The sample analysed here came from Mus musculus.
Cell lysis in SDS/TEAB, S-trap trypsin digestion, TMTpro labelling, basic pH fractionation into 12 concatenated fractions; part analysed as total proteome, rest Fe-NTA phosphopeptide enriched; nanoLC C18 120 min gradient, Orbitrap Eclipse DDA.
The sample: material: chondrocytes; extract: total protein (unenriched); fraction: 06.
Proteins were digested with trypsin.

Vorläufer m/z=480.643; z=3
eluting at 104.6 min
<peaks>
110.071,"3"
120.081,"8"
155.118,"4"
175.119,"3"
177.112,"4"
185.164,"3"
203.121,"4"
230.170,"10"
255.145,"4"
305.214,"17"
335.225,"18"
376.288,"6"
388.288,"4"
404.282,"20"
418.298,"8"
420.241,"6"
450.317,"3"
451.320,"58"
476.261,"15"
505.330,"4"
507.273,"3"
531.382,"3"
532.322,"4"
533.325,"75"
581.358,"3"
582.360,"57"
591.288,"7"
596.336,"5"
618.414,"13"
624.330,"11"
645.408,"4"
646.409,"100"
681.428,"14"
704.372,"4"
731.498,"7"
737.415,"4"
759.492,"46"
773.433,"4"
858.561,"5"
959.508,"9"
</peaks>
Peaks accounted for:
ion	m/z
b3	646.409
b2	533.325
y1	451.320
y2	582.360
b4	759.492
b1	404.282
cleaved tag	305.214
y3	681.428
a3	618.414
a4	731.498
a1	376.288
b5	858.561
a2	505.330
Peptide: (tmtpro)-VELLVMK(tmtpro) (99%)
PTMs: a TMTpro tag on the N-terminus and a TMTpro tag on K7; Theoretical neutral mass: 1438.9079 Da; Explained intensity: 73%; Backbone bonds with an ion: 6 of 6; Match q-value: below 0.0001; Taxon: Mus musculus; Observed mass: 1438.907 Da